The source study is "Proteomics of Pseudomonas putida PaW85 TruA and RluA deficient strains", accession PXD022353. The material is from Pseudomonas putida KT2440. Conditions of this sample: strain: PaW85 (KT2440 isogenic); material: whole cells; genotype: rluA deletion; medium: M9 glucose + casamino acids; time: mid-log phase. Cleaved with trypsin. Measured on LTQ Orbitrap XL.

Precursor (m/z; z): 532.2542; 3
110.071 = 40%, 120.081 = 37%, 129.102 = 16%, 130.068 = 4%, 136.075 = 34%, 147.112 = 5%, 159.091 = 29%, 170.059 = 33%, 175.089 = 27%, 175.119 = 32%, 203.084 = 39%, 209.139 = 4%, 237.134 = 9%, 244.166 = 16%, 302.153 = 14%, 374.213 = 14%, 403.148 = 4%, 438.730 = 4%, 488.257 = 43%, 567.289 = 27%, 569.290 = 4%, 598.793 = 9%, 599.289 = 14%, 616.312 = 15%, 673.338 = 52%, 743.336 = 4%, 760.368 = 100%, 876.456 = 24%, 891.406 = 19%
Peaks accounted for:
mz,ion
175.089,a2
175.119,y1
203.084,b2
302.153,b3
374.213,y3
488.257,y4
599.289,y5-NH3
616.312,y5
673.338,y6
743.336,y7-NH3
760.368,y7
891.406,y8
Candidate sequences:
1. MAVLSMAMSGQNAQR [99%]
PTMs: none | Elemental formula: C63H111N21O21S3 | Monoisotopic mass: 1593.7426 Da | Precursor mass error: -1.1 ppm | Share of listed intensity explained: 55% | Cleavages seen: 9 of 14 | From protein: Aspartate carbamoyltransferase catalytic subunit (pyrB, Q88D30) | Residues: 312-326 | Protein's organism: Pseudomonas putida | Precursor neutral mass: 1593.741 Da